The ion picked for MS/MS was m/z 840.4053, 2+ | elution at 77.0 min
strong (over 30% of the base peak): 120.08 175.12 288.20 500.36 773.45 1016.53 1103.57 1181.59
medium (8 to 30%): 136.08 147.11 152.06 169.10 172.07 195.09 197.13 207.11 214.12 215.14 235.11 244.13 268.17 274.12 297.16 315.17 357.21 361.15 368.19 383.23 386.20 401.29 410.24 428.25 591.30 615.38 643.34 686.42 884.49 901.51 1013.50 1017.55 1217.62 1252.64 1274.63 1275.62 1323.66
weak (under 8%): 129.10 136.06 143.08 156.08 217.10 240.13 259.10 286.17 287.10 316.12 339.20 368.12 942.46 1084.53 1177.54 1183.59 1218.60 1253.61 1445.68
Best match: FSGNGNSDQSADVILR 0.99
PTMs: none | Formula: C69H110N22O27 | Precursor error: +3.0 ppm | Matched intensity: 49% | Bond coverage: 13 of 15 | Protein match: Basement membrane proteoglycan (unc-52, Q06561) | Position in protein: 815-830
Assignments: y1 175.12, y2 288.20, y3 401.29, y4 500.36, y5 615.38, y6 686.42, y7 773.45, y8 901.51, y9 1016.53, y10 1103.57, y11 1217.62, y12 1274.63, b2 235.11, y8-NH3 884.49, b2-H2O 217.10, b3-H2O 274.12, a2 207.11, internal-GN 172.07, internal-SGN 259.10, internal-SGNG 316.12, imm. F 120.08

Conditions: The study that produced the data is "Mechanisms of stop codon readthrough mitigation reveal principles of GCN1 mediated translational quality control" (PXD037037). Species listed for the study: Caenorhabditis elegans and Homo sapiens. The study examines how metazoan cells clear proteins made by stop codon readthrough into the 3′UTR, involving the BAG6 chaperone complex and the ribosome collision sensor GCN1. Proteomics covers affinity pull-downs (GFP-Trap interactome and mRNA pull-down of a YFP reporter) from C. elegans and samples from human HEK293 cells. enzyme=trypsin. Mass spectrometer: Q Exactive HF. Fragmentation method: HCD.